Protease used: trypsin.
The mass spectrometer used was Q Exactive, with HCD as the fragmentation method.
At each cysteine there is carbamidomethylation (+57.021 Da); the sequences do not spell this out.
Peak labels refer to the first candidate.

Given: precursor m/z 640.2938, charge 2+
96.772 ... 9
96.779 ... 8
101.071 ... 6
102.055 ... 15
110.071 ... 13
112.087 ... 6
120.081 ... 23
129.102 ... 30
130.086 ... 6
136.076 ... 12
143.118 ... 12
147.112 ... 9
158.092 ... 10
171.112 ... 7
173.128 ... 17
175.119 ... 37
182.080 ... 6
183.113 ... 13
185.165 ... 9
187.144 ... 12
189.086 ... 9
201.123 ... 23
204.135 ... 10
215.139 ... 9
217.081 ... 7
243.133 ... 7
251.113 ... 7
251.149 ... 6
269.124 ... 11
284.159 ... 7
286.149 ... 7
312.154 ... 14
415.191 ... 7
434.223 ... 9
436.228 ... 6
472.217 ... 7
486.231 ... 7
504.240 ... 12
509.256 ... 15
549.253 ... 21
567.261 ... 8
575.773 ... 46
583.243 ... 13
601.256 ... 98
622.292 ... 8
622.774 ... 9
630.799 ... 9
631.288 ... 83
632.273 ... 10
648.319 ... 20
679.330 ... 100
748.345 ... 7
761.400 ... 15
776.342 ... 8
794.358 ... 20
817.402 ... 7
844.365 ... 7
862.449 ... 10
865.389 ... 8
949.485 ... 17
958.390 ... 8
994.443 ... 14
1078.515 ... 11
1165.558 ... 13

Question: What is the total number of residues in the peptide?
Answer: Number of residues: 10.

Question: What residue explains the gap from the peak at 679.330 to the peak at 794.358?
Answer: They sit 115.028 apart, and that matches asparagine (N) with deamidation (residue mass 115.027).

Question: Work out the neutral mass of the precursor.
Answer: Mass (neutral) 1278.573 Da, computed as (m/z − 1.00728) × 2.

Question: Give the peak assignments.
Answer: 175.119 = y_1+, 436.228 = y_3+, 679.330 = y_5+, 794.358 = y_6+, 865.389 = y_7+, 994.443 = y_8+, 575.773 = y_9++, 286.149 = b_2+, 415.191 = b_3+, 486.231 = b_4+, 601.256 = b_5+, 844.365 = b_7+, 958.390 = b_8+, 158.092 = y_1-NH3+, 567.261 = y_9-NH3++, 269.124 = b_2-NH3+, 583.243 = b_5-H2O+, 102.055 = a_1+, 631.288 = precursor-H2O++, 472.217 = internal REAN[Deamidated], 112.087 = immonium R-NH3, 120.081 = immonium F

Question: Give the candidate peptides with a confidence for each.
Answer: EREAN[Deamidated]GWNFR
Est. probability: 99%

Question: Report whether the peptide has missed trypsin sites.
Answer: The missed-cleavage count is 1, with no cut after R2.